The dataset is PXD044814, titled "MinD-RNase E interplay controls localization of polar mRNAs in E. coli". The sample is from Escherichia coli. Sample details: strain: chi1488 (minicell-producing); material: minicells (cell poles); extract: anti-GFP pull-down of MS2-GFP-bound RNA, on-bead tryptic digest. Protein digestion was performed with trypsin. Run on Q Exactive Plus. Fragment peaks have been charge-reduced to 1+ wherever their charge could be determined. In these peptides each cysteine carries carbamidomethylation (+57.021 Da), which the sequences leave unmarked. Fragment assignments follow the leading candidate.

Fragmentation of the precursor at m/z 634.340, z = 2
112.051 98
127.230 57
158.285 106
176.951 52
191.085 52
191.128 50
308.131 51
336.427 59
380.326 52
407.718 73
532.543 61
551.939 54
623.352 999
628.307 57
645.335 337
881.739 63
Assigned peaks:
m/z 623.352: y5
m/z 628.307: b5-NH3
m/z 645.335: b5
Interpretation: M(ox)LIRDDITFK
Chance of being right: 0.60
Alternative assignments: n/a